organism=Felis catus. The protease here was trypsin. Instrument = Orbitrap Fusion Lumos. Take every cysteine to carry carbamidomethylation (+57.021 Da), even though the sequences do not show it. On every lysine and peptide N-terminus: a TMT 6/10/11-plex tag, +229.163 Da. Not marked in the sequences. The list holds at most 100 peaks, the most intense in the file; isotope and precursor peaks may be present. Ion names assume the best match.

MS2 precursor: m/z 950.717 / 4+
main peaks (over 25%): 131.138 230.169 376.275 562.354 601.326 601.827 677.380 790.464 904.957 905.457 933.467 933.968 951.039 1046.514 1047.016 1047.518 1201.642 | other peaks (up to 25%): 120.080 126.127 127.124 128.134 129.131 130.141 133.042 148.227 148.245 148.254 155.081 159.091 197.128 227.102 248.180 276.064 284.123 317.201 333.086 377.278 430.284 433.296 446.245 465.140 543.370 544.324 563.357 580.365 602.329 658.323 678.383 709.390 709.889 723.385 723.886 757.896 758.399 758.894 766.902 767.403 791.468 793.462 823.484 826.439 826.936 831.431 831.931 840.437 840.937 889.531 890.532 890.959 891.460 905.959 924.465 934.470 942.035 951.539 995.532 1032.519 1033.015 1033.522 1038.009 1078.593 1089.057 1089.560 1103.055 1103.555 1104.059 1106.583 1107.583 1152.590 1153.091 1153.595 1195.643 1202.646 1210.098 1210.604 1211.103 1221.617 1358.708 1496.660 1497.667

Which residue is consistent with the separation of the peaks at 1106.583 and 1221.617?
Delta = 115.034; match: aspartate (D) (residue mass 115.027).

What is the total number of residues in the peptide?
It contains 27 residues.

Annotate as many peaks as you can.
| m/z | ion |
|---|---|
| 376.275 | y1 |
| 562.354 | y2 |
| 677.380 | y3 |
| 790.464 | y4 |
| 889.531 | y5 |
| 1106.583 | y7 |
| 1221.617 | y8 |
| 1496.660 | y10 |
| 317.201 | b1 |
| 446.245 | b2 |
| 658.323 | b4 |
| 1201.642 | b7 |
| 601.326 | b7 2+ |
| 723.385 | b9 2+ |
| 766.902 | b10 2+ |
| 840.437 | b11 2+ |
| 904.957 | b12 2+ |
| 933.467 | b13 2+ |
| 1046.514 | b15 2+ |
| 1103.055 | b16 2+ |
| 1152.590 | b17 2+ |
| 1210.098 | b18 2+ |
| 1089.560 | y7-NH3 |
| 757.896 | b10-H2O 2+ |
| 831.431 | b11-H2O 2+ |
| 924.465 | b13-H2O 2+ |
| 1038.009 | b15-NH3 2+ |
| 155.081 | int. GP |
| 227.102 | int. EP |
| 276.064 | int. DC |
| 284.123 | int. ADP |
| 333.086 | int. CDG |
| 544.324 | int. DKA |
| 120.080 | imm(F) |
| 133.042 | imm(C(cam)) |
| 159.091 | imm(W) |
| 230.169 | whole tag |
| 126.127 | reporter |
| 127.124 | reporter |
| 128.134 | reporter |
| 129.131 | reporter |
| 130.141 | reporter |
| 131.138 | reporter |
| 377.278 | y1 iso1 |
| 563.357 | y2 iso1 |
| 601.827 | b7 2+ iso1 |
| 602.329 | b7 2+ iso2 |
| 678.383 | y3 iso1 |
| 723.886 | b9 2+ iso1 |
| 758.399 | b10-H2O 2+ iso1 |
| 758.894 | b10-H2O 2+ iso2 |
| 767.403 | b10 2+ iso1 |
| 791.468 | y4 iso1 |
| 831.931 | b11-H2O 2+ iso1 |
| 840.937 | b11 2+ iso1 |
| 890.532 | y5 iso1 |
| 905.457 | b12 2+ iso1 |
| 905.959 | b12 2+ iso2 |
| 933.968 | b13 2+ iso1 |
| 934.470 | b13 2+ iso2 |
| 1047.016 | b15 2+ iso1 |
| 1047.518 | b15 2+ iso2 |
| 1103.555 | b16 2+ iso1 |
| 1104.059 | b16 2+ iso2 |
| 1107.583 | y7 iso1 |
| 1153.091 | b17 2+ iso1 |
| 1153.595 | b17 2+ iso2 |
| 1202.646 | b7 iso1 |
| 1210.604 | b18 2+ iso1 |
| 1211.103 | b18 2+ iso2 |
| 1497.667 | y10 iso1 |

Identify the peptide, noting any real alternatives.
SEPDKADPFSFEGPEIVDCDGCVIDWK
Confidence: secure